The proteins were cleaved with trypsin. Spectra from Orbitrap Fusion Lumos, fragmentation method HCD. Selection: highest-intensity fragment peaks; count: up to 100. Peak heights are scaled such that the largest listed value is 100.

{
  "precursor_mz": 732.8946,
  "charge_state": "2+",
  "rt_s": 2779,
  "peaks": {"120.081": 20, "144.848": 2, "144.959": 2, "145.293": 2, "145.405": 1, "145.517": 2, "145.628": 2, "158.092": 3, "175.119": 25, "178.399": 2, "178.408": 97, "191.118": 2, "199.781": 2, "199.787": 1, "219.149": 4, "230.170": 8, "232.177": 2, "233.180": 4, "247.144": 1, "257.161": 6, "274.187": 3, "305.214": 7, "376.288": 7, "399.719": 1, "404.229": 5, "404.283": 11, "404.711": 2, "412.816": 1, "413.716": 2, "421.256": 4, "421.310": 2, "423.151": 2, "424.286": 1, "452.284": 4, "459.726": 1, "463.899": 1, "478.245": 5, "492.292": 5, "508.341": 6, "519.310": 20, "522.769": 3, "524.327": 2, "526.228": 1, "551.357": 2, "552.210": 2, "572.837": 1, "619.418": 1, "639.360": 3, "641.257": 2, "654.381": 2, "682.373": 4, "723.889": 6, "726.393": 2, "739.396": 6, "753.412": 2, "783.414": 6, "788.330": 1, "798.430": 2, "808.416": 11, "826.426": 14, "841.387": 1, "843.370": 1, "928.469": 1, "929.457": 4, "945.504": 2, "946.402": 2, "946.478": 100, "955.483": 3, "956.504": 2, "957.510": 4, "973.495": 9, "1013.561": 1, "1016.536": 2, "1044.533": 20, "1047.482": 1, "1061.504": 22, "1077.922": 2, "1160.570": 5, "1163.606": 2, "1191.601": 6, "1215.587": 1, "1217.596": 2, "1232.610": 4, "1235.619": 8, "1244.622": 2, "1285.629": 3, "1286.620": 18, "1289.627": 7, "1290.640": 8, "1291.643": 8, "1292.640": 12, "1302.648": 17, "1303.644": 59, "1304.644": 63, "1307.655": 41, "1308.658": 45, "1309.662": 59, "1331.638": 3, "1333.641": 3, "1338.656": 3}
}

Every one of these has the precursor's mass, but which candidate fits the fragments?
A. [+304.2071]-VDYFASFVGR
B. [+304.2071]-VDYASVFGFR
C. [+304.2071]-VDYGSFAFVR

Candidate C. The b and y ions that match come to 7 for A, 8 for B and 17 for C.

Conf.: very high
Interpreted peaks: 175.12 -> y1, 274.19 -> y2, 421.26 -> y3, 492.29 -> y4, 639.36 -> y5, 726.39 -> y6, 783.41 -> y7, 946.48 -> y8, 1061.50 -> y9, 404.28 -> b1, 519.31 -> b2, 682.37 -> b3, 739.40 -> b4, 826.43 -> b5, 973.50 -> b6, 1044.53 -> b7, 1191.60 -> b8, 158.09 -> y1-NH3, 257.16 -> y2-NH3, 404.23 -> y3-NH3, 928.47 -> y8-H2O, 929.46 -> y8-NH3, 808.42 -> b5-H2O, 955.48 -> b6-H2O, 376.29 -> a1, 654.38 -> a3, 798.43 -> a5, 945.50 -> a6, 1016.54 -> a7, 1163.61 -> a8, 723.89 -> prec-H2O²⁺, 423.15 -> int(DYGS), 120.08 -> imm. F, 305.21 -> tag ion